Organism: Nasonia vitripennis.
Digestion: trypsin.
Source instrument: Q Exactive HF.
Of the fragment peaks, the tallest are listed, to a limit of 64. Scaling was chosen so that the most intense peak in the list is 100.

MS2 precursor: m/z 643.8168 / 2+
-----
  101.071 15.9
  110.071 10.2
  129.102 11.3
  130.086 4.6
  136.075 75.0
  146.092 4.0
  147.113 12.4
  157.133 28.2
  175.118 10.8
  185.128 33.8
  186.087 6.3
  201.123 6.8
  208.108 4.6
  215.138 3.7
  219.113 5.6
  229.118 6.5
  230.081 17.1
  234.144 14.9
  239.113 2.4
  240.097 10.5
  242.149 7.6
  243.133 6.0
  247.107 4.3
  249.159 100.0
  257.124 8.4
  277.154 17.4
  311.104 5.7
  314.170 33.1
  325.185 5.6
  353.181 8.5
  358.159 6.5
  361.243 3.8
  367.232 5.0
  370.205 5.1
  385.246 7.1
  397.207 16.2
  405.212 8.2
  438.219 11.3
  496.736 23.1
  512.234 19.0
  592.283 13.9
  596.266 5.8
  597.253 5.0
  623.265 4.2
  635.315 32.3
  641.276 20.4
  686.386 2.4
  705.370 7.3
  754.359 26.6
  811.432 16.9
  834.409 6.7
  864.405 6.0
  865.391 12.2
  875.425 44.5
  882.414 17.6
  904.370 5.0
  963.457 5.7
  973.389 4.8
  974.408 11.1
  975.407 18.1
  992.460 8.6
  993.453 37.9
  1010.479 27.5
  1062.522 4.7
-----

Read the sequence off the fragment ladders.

With a charge of 2+, the precursor at m/z 643.8168 amounts to 1285.619 Da as a neutral molecule.

Series: y; read from: C-terminus; start: water plus a proton (19.018):
y1 147.113: +128.095 = K
y2 234.144: +87.031 = S
y3 397.207: +163.063 = Y
y4 512.234: +115.027 = D
y5 641.276: +129.042 = E
y6 754.359: +113.083 = L/I
y7 882.414: +128.055 = Q
y8 1010.479: +128.065 = Q
Between the last y ion and the whole peptide (MH+): 276.15 = a mass that would fit L/I + Y

Reading from the N-terminal end, the b series starts at a proton (1.007):
b2 277.154: +276.147 = a mass that would fit L/I + Y
b3 405.212: +128.058 = Q

That gives [276.147]QQLEDYSK; these steps do not settle the rest. Read L as L or I.

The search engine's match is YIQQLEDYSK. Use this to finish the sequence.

YI weighs 276.147, for the gap of 276.147.
Its calculated mass is 1285.619 Da, and the precursor gives 1285.619.

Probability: 99%
Fragment matches:
ion	m/z
y1+	147.113
y2+	234.144
y3+	397.207
y4+	512.234
y5+	641.276
y6+	754.359
y7+	882.414
y8+	1010.479
b2+	277.154
b3+	405.212
y1-H2O+	129.102
y1-NH3+	130.086
y5-H2O+	623.265
y7-H2O+	864.405
y7-NH3+	865.391
y8-H2O+	992.460
y8-NH3+	993.453
y8-H2O++	496.736
a2+	249.159
LE-CO internal	215.138
IQ internal	242.149
LE internal	243.133
QQ internal	257.124
LED internal	358.159
IQQ internal	370.205
imm. Q	101.071
imm. Y	136.075